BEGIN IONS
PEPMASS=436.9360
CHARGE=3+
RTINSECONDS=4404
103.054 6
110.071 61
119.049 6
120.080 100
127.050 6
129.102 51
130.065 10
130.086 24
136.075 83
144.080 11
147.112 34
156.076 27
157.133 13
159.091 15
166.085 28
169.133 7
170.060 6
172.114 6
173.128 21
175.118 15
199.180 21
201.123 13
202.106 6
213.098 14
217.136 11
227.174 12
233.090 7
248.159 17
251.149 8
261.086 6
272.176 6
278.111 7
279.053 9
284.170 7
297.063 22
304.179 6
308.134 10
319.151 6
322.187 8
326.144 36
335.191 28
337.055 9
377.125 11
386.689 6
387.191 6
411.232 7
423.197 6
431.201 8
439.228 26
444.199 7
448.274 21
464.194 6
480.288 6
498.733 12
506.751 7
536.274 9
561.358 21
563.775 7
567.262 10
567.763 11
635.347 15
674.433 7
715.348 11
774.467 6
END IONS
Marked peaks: {"y1 +K": 147.11, "y2 +T": 248.16, "y3 +S": 335.19, "y4 +I": 448.27, "y5 +I": 561.36, "b3 +TSH": 326.14, "b4 +I": 439.23, "b6 +PV": 635.35, "y1-H2O": 129.10, "y1-NH3": 130.09, "y3-H2O²⁺": 159.09, "y5-H2O²⁺": 272.18, "b3-H2O": 308.13, "a4": 411.23, "imm. H": 110.07}
Sequence: TSHIPVIIISTK
Probability correct: 99%
Other possibilities: n/a
Modifications: none
Calculated mass: 1307.7813 Da
Precursor error: +3.7 ppm
Intensity explained: 36%
Precursor neutral mass: 1307.786 Da

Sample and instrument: Proteolysis was carried out with trypsin. MS instrument: Q Exactive | fragmentation: HCD.